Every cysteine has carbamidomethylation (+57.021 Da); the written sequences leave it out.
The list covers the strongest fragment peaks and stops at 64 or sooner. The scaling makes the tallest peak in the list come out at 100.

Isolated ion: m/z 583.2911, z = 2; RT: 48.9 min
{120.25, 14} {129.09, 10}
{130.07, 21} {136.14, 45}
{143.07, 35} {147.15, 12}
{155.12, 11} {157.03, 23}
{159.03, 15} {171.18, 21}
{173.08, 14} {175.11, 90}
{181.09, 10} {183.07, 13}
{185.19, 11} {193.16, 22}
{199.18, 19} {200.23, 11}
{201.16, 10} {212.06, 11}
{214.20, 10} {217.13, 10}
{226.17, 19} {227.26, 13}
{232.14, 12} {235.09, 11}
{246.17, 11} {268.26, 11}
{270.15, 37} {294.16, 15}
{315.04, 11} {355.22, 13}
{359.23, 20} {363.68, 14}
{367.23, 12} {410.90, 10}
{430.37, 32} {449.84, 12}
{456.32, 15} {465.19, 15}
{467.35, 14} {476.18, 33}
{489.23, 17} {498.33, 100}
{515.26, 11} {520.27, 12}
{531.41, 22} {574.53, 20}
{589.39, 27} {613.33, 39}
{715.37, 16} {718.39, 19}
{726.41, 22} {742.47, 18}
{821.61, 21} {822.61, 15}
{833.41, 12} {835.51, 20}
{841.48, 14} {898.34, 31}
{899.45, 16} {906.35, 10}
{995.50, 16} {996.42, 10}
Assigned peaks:
| m/z | ion |
|---|---|
| 175.11 | y1+ +R |
| 476.18 | y3+ +WD |
| 613.33 | y4+ +H |
| 726.41 | y5+ +L |
| 363.68 | y5++ |
| 841.48 | y6+ +D |
| 898.34 | y7+ +G |
| 449.84 | y7++ |
| 995.50 | y8+ +P |
| 498.33 | y8++ |
| 171.18 | b2+ +GL |
| 268.26 | b3+ +P |
| 143.07 | a2+ |
| 574.53 | precursor-H2O++ |
| 159.03 | imm(W) |
| 899.45 | y7+ M+1 |
| 996.42 | y8+ M+1 |
Possible identities:
1) GLPGDLHWDR (99%)
Mods: none; Monoisotopic mass: 1164.5676 Da; Matched intensity: 40%; Bonds covered: 7 of 9; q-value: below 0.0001

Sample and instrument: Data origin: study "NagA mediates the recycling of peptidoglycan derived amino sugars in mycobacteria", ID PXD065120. Sample: Mycolicibacterium smegmatis. The sample: material: whole cells; medium: Middlebrook 7H9; time: mid-exponential phase (OD600 0.8); genotype: wild type. Proteins were digested with trypsin. Acquisition instrument: Orbitrap Fusion. MS2 resolution: low (0.5 m/z tolerance).